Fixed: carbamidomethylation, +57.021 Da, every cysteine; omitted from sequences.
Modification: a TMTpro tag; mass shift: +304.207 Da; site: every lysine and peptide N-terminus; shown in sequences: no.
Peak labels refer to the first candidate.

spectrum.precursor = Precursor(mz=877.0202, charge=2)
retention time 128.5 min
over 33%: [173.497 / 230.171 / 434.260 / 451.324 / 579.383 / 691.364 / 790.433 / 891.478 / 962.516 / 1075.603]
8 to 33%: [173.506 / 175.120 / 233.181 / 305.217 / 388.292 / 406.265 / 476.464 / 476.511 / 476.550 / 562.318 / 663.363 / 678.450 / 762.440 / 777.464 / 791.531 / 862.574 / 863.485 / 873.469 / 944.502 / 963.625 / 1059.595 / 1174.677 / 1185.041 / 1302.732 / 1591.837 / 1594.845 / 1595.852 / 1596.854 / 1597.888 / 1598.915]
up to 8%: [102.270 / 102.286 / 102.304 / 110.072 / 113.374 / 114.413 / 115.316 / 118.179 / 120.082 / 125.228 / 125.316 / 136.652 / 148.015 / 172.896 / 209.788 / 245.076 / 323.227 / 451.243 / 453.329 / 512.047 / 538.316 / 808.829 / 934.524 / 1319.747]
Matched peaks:
| m/z | ion |
|---|---|
| 451.324 | y1+ |
| 579.383 | y2+ |
| 678.450 | y3+ |
| 791.531 | y4+ |
| 862.574 | y5+ |
| 963.625 | y6+ |
| 434.260 | b1+ |
| 562.318 | b2+ |
| 691.364 | b3+ |
| 790.433 | b4+ |
| 891.478 | b5+ |
| 962.516 | b6+ |
| 1075.603 | b7+ |
| 1174.677 | b8+ |
| 1302.732 | b9+ |
| 873.469 | b5-H2O+ |
| 944.502 | b6-H2O+ |
| 406.265 | a1+ |
| 663.363 | a3+ |
| 762.440 | a4+ |
| 863.485 | a5+ |
| 934.524 | a6+ |
| 305.217 | whole tag |
Hits:
- EQEVTALVQK, 99%
Mods: only the fixed ones | Molecular formula: C65[13C]14H135N15[15N]4O24 | Theoretical neutral mass: 1752.0278 Da | Precursor error: -1.1 ppm | Matched intensity: 54% | Taxon: Mus musculus | Observed mass: 1752.026 Da

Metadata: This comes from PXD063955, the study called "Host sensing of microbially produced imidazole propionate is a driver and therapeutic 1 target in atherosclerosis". Source species: Mus musculus. Proteolysis was carried out with trypsin. The fragmentation method was HCD, and the measurements were made on Orbitrap Fusion.